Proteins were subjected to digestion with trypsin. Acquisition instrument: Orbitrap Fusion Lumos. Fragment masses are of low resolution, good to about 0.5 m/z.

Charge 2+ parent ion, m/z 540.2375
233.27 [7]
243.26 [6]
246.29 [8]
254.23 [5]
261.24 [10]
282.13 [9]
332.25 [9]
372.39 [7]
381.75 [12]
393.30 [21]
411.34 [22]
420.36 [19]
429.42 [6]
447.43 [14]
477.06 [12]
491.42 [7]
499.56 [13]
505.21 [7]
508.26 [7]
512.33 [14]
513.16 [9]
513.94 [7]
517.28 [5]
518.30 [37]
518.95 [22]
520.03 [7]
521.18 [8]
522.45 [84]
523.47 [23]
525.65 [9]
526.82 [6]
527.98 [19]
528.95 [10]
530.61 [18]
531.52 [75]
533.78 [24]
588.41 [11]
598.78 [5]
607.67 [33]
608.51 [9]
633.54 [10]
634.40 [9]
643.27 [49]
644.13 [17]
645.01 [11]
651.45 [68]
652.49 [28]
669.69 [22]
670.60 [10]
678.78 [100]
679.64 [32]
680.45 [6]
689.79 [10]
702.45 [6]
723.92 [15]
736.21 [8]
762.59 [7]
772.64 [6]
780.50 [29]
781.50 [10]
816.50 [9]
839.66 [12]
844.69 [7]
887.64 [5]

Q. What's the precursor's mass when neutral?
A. 1078.460 Da, which is the difference m/z − 1.00728 multiplied by 2.

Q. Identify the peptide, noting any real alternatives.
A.
- EGLEEEM(ox)AR (99%)

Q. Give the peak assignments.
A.
  246.29 y2
  393.30 y3
  411.34 b4-H2O
  429.42 b4
  447.43 y7++
  505.21 y4-NH3
  522.45 y4
  523.47 y4 isotope
  531.52 precursor-H2O++
  651.45 y5
  652.49 y5 isotope
  762.59 y6-H2O
  780.50 y6
  781.50 y6 isotope
  816.50 b7-H2O
  887.64 b8-H2O

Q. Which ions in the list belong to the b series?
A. b4.

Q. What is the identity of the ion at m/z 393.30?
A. m/z 393.30 = y3; the last 3 residues (MAR), charge 1+.

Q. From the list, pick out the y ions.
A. y2, y3, y4, y5, y6 and y7.